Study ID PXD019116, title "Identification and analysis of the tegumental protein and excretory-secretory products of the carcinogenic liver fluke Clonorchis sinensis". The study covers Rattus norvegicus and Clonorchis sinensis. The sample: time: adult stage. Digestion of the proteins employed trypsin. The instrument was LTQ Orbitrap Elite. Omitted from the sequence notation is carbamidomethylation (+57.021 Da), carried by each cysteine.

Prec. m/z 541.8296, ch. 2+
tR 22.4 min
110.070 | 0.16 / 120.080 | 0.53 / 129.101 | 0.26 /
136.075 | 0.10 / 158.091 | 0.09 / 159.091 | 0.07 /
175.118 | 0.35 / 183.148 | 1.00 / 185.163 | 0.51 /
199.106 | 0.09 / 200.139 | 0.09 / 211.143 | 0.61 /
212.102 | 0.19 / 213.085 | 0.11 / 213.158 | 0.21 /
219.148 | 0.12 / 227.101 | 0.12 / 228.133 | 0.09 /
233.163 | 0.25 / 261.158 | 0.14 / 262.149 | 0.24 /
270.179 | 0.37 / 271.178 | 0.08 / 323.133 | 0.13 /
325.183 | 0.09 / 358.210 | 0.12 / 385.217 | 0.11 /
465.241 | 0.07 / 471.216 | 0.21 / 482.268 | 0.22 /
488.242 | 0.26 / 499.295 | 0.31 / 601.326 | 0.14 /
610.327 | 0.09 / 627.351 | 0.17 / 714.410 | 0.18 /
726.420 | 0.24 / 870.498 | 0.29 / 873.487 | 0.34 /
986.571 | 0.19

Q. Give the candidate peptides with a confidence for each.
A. LVGVLLPESR (99%)

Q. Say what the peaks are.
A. y1 = 175.118 | y2 = 262.149 | y4 = 488.242 | y5 = 601.326 | y6 = 714.410 | y8 = 870.498 | b2 = 213.158 | b3 = 270.179 | y1-NH3 = 158.091 | y4-NH3 = 471.216 | a2 = 185.163

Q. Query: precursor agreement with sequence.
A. The error is -4.5 ppm, given a calculated m/z of 541.8320.

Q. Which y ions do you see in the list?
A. y1, y2, y4, y5, y6 and y8.

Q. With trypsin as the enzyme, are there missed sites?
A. No.